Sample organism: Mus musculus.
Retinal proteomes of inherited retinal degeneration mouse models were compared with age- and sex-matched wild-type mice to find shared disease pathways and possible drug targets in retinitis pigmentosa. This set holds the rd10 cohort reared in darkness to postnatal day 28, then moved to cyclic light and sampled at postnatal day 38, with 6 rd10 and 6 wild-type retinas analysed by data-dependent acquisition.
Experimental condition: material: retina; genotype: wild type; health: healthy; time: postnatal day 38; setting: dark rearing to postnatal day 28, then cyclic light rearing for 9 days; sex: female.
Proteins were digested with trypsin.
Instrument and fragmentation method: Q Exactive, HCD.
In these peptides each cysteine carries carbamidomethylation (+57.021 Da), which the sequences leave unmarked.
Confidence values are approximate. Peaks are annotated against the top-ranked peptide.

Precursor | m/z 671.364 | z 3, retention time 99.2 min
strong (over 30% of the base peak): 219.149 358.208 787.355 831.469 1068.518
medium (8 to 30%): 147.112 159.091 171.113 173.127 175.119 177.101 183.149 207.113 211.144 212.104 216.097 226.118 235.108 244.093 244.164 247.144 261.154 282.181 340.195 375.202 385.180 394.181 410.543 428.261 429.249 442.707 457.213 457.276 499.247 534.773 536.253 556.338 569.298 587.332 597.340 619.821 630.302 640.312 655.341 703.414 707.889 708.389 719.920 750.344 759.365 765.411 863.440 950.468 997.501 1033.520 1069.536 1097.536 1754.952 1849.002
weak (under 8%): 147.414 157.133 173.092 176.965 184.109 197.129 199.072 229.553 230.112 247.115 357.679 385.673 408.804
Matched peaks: y1 +K at 147.112, y2 +N at 261.154, y3 +P at 358.208, y4 +V at 457.276, y5 +V at 556.338, y6 +F at 703.414, y8 +GA at 831.469, b7 at 787.355, b7^2 at 394.181, b8^2 +P at 442.707, b9 +L at 997.501, b9^2 at 499.247, b10 +A at 1068.518, b10^2 at 534.773, b12^2 +LG at 619.821, b13^2 +A at 655.341, y3-H2O at 340.195, b6-H2O at 640.312, b7-H2O^2 at 385.180, b7-NH3^2 at 385.673, a7 at 759.365, internal-LG at 171.113, internal-PL-CO at 183.149, internal-PN-CO at 184.109, internal-VP at 197.129, internal-PL at 211.144, internal-PN at 212.104, internal-FV-CO at 219.149, internal-FV at 247.144, internal-PLA at 282.181, internal-GAFV at 375.202
Matches: {"RSPESTEPLALGAFVVPNK": "secure"}
Mods: none
Elemental formula: C90H146N24O28
Share of listed intensity explained: 60%
Bonds covered: 12 of 18
Source protein: Nuclease EXOG, mitochondrial (Exog, Q8C163)
Order taken from the database: R1-E7